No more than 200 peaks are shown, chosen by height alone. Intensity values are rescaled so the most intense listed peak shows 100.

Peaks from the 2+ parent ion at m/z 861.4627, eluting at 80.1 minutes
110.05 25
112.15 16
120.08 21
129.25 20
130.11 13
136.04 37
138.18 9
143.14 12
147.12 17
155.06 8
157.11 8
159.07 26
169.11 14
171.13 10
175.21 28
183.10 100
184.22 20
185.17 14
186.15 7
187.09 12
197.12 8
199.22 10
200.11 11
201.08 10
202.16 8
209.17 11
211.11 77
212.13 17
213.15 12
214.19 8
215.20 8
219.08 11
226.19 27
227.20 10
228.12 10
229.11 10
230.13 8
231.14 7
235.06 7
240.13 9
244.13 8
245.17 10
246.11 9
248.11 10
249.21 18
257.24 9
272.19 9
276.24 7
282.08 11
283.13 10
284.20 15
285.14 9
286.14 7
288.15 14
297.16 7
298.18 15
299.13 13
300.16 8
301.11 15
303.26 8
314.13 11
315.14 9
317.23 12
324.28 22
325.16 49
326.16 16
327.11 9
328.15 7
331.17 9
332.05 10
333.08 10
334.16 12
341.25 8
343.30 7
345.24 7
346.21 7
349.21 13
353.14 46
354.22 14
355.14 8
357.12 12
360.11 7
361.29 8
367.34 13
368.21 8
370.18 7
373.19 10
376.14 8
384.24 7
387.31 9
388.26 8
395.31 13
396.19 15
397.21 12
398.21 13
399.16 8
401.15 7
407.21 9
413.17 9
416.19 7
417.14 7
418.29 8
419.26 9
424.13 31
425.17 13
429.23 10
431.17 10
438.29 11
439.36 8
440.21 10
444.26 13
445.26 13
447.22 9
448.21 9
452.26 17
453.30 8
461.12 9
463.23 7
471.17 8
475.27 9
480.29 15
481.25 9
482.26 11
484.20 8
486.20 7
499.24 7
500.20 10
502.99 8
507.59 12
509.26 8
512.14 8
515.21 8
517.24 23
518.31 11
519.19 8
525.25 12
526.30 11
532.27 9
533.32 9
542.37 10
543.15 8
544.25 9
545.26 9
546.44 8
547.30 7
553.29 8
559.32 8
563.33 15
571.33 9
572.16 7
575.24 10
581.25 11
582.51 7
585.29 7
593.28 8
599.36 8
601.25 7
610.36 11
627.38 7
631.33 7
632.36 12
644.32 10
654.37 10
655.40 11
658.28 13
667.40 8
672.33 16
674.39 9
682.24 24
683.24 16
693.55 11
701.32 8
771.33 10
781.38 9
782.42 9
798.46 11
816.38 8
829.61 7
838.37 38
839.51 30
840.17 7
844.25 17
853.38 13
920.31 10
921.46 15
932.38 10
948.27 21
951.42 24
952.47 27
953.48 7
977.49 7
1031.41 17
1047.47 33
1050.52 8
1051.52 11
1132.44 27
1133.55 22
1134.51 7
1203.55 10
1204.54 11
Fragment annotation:
147.12 → y1 +K
248.11 → y2 +T
452.26 → y4 +GF
581.25 → y5 +E
682.24 → y6 +T
781.38 → y7 +V
838.37 → y8 +G
951.42 → y9 +I
1050.52 → y10 +V
211.11 → b2 +(+26)-AL
438.29 → b4 +LN
525.25 → b5 +S
672.33 → b6 +M(ox)
771.33 → b7 +V
654.37 → b6-H2O
183.10 → a2
644.32 → a6
120.08 → immonium F
Assignment: (+26)-ALLNSM(ox)VIGVTEGFTK - highly likely
Theoretical neutral mass: 1720.9070 Da; Share of listed intensity explained: 17%; Backbone bonds with an ion: 12 of 15

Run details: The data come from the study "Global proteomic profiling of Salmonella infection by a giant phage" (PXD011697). The biological material was derived from Salmonella phage SPN3US. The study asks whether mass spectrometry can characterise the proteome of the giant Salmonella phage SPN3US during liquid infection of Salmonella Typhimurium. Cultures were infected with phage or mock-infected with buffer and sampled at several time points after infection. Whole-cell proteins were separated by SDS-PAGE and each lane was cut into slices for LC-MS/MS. Sample details: material: cells; medium: M9CA medium with glucose. Digestion was done with trypsin. Analysis was carried out on Orbitrap Fusion Lumos. Expect fragment mass errors of up to 0.5 m/z.